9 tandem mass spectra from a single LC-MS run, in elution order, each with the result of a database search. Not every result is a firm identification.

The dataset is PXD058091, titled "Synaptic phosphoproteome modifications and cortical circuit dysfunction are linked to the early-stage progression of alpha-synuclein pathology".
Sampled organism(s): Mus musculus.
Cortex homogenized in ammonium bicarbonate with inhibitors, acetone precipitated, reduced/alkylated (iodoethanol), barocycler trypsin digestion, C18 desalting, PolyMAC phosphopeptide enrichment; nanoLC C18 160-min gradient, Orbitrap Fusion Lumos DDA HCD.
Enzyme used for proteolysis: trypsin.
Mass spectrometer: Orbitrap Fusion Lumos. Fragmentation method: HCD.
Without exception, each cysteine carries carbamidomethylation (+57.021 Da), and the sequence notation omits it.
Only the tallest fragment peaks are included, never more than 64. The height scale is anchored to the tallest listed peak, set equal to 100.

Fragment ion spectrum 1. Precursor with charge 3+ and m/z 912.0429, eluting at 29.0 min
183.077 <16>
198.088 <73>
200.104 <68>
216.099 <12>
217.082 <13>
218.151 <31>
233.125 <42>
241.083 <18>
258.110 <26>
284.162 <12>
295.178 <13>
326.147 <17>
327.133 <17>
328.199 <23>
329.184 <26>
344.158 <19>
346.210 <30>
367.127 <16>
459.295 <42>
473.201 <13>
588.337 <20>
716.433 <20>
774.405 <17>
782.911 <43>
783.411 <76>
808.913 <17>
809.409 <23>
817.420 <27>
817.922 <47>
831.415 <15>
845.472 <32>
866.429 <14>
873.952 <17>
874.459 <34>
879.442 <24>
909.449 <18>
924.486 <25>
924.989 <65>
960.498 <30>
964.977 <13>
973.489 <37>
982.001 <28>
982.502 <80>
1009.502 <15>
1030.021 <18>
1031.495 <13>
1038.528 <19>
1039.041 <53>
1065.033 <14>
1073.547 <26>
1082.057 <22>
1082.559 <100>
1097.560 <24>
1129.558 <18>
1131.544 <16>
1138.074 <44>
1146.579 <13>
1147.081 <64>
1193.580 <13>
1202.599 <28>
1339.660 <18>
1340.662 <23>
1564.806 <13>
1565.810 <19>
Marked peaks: -
Rank 1: no peptide assigned

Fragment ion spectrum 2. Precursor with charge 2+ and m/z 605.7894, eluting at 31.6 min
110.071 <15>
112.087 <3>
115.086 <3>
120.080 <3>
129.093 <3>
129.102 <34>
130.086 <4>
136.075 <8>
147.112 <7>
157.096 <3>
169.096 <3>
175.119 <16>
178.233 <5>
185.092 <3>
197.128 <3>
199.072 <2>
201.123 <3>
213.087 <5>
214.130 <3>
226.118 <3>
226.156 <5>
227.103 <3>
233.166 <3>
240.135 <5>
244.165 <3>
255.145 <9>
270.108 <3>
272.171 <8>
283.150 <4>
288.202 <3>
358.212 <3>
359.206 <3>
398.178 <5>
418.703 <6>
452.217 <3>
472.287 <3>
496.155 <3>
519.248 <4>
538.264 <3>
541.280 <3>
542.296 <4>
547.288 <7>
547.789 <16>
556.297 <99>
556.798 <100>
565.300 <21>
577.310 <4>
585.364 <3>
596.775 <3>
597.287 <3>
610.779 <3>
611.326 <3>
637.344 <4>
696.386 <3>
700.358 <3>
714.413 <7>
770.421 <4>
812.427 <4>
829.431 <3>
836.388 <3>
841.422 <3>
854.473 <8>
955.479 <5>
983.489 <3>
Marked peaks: 175.119 -> y1 +R | 272.171 -> y2 +P | 472.287 -> y4 +TV | 714.413 -> y6 +EL | 214.130 -> b2 +RG | 496.155 -> b4 +S[Phospho]D | 255.145 -> y2-NH3 | 955.479 -> y9-H3PO4 | 283.150 -> b3-H3PO4 | 398.178 -> b4-H3PO4 | 556.297 -> precursor-H3PO4(2+) | 596.775 -> precursor-NH3(2+) | 112.087 -> R-NH3 immonium | 556.798 -> precursor-H3PO4(2+) isotope
Rank 1: RGS[Phospho]DELTVPR selected as M+1
Match confidence: probable
Runners-up: none

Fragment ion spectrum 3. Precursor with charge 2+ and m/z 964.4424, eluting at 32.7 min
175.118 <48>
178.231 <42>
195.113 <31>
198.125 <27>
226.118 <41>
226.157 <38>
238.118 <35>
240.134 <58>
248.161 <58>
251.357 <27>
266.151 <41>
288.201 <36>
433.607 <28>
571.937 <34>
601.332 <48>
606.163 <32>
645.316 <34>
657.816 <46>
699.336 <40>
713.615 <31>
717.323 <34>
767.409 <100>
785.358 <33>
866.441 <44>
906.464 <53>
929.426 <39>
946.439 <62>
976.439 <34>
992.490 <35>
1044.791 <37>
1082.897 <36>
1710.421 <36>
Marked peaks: -
Rank 1: unknown

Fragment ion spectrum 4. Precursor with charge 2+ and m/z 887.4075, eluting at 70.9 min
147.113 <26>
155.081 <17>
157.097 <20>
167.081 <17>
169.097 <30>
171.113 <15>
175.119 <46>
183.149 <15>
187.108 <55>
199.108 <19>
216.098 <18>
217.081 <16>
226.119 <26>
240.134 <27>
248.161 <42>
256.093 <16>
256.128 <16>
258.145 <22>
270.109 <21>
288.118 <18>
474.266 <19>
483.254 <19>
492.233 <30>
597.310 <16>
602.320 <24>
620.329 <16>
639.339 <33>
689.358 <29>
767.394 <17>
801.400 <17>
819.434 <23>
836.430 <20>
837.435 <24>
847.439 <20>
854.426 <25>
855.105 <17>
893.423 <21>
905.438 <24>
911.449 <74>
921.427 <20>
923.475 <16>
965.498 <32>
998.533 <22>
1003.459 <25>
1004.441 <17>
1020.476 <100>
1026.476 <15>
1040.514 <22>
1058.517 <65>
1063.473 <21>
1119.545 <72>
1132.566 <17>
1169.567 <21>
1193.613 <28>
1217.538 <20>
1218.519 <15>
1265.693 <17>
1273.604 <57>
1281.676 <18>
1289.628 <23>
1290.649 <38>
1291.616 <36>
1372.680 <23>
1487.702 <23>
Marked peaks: 175.119 -> y1 +R | 474.266 -> y4 +GLE | 602.320 -> y5 +Q | 689.358 -> y6 +S | 836.430 -> y7 +F | 157.097 -> b2 +VG | 258.145 -> b3 +T | 905.438 -> y8-H3PO4 | 1020.476 -> y9-H3PO4 | 1119.545 -> y10-H3PO4 | 240.134 -> b3-H2O | 1372.680 -> b14-H3PO4 | 270.109 -> GTE-H2O internal | 288.118 -> GTE internal
Rank 1: VGTEGLVDS[Phospho]FSQGLER
Match confidence: confident
Runners-up: none

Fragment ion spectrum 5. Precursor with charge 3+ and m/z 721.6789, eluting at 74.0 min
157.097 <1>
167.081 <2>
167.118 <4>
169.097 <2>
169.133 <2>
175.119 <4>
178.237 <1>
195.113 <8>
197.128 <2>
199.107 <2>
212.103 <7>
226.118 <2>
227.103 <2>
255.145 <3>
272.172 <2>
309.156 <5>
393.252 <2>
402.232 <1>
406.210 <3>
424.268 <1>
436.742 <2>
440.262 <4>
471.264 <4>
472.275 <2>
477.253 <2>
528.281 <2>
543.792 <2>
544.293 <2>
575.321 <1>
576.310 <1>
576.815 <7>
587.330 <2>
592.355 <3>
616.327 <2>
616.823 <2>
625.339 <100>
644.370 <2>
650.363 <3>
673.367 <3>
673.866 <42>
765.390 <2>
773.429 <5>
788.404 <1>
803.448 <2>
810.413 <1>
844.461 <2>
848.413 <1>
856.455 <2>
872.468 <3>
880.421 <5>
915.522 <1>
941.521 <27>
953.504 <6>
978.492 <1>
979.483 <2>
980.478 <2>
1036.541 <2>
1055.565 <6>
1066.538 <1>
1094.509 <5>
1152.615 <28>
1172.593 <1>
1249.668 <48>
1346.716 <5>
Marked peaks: -
Rank 1: no peptide assigned

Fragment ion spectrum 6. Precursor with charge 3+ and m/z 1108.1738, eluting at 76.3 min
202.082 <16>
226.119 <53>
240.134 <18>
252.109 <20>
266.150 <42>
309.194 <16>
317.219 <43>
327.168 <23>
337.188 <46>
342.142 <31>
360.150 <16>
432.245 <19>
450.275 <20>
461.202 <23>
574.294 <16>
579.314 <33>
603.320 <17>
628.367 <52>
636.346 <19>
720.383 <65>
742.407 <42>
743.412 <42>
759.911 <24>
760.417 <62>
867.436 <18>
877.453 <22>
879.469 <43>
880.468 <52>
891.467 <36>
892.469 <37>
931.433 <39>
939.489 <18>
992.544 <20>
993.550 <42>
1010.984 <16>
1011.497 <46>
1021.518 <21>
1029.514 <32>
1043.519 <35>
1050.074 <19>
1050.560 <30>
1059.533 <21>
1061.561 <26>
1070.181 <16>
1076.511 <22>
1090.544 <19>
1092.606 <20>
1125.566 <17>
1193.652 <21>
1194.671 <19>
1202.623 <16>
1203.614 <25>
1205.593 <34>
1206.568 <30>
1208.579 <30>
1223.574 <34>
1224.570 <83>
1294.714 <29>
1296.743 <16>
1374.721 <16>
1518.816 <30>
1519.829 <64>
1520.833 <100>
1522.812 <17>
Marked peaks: -
Rank 1: unassigned

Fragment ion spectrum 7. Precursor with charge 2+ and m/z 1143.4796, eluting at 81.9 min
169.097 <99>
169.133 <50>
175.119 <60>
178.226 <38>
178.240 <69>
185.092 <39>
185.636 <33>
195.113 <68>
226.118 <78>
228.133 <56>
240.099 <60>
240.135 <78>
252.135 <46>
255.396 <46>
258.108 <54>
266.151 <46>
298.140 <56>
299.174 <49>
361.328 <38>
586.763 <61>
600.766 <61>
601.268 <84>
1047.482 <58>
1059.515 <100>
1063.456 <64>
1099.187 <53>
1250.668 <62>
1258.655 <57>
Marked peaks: -
Rank 1: unknown

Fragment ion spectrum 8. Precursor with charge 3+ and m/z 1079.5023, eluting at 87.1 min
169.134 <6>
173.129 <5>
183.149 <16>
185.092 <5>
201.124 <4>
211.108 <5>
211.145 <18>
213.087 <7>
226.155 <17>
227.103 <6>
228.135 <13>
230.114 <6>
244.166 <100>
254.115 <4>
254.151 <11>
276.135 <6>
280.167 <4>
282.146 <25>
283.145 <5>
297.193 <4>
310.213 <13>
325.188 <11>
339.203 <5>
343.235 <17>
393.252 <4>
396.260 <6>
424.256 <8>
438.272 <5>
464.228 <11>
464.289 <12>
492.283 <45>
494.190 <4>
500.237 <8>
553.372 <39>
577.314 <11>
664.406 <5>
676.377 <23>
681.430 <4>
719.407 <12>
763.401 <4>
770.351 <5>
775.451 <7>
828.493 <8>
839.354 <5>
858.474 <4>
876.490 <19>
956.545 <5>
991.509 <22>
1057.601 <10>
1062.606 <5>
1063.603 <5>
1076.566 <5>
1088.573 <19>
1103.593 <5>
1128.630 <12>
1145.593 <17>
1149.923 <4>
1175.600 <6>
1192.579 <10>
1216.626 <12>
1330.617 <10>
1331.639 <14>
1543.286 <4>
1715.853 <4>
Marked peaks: 244.166 -> y2 +PK | 343.235 -> y3 +V | 553.372 -> y5 +PI | 681.430 -> y6 +Q | 828.493 -> y7 +F | 956.545 -> y8 +Q | 1057.601 -> y9 +T | 1128.630 -> y10 +A | 228.135 -> b2 +VQ | 325.188 -> b3 +P | 719.407 -> b7 | 1103.593 -> b11 | 226.155 -> y2-H2O | 664.406 -> y6-NH3 | 211.108 -> b2-NH3 | 297.193 -> a3 | 282.146 -> PPS internal | 310.213 -> PIV internal | 339.203 -> QPI internal | 438.272 -> QPIV internal | 492.283 -> PPSPL internal | 500.237 -> PSSID internal
Rank 1: VQPPSPLPSSIDSNS[Phospho]S[Phospho]PEEATQFQPIVPK
Match confidence: unlikely
Runners-up: VQPPSPLPSSIDS[Phospho]NSS[Phospho]PEEATQFQPIVPK [unlikely]; VQPPSPLPS[Phospho]SIDSNSS[Phospho]PEEATQFQPIVPK [unlikely]; VQPPSPLPSS[Phospho]IDSNSS[Phospho]PEEATQFQPIVPK [unlikely]

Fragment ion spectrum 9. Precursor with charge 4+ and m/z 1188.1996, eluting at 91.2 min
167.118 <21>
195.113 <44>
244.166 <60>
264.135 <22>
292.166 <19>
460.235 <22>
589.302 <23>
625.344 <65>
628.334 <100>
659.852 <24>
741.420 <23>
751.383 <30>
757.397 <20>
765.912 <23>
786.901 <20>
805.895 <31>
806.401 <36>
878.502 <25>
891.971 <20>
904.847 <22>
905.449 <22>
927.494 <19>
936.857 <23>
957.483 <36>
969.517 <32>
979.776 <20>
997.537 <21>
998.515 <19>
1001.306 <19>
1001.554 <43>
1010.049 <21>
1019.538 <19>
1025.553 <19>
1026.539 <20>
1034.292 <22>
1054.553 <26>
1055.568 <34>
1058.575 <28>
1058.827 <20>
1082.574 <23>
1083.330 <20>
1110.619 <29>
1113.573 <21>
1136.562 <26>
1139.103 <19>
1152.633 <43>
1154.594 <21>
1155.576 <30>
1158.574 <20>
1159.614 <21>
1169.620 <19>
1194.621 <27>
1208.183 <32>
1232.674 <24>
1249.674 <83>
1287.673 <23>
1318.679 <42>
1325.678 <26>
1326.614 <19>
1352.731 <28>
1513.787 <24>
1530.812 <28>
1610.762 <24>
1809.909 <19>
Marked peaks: -
Rank 1: no reliable match